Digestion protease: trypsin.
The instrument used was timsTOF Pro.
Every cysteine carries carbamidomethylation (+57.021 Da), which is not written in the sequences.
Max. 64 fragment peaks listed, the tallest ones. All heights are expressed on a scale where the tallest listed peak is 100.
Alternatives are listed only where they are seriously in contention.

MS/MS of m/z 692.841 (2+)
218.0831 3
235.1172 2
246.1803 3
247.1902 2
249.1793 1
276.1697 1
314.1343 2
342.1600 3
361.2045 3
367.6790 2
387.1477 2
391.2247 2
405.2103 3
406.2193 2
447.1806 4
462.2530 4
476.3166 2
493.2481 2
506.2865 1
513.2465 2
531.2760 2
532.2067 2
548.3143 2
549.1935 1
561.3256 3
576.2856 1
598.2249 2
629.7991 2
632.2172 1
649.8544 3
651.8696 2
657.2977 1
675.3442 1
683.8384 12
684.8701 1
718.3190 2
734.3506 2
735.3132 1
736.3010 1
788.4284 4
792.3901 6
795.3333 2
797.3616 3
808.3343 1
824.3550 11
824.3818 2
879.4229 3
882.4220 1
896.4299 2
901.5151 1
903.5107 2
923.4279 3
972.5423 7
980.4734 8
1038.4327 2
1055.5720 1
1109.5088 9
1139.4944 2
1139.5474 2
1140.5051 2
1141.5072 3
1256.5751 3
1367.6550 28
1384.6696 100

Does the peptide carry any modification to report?
No reportable modification.

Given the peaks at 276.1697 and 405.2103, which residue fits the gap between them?
Delta = 129.0406; match: glutamate (E) (residue mass 129.0426).

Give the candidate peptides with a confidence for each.
KFETSCAVTDVK
Certainty: 0.99

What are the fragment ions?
[(1384.6696, "precursor"), (683.8384, "precursor-H2O^2"), (824.3550, "b7"), (1109.5088, "y10"), (980.4734, "y9"), (792.3901, "y7"), (462.2530, "y4"), (1256.5751, "y11"), (361.2045, "y3"), (405.2103, "b3"), (879.4229, "y8"), (246.1803, "y2"), (923.4279, "b8"), (561.3256, "y5"), (1140.5051, "b10 isotope"), (1139.4944, "b10"), (735.3132, "b6-H2O"), (276.1697, "b2"), (736.3010, "b6-NH3")]

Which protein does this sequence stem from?
Uncharacterized protein LOC109101848 (LOC109101848, A0A9Q9XYJ4, Cyprinus carpio), residues 383 to 394 (other genes whose proteins hold it: 1).

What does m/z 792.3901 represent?
m/z 792.3901: y7, the last 7 residues (CAVTDVK), charge 1+.

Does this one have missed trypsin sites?
1: after K1.

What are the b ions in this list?
b2, b3, b7, b8 and b10.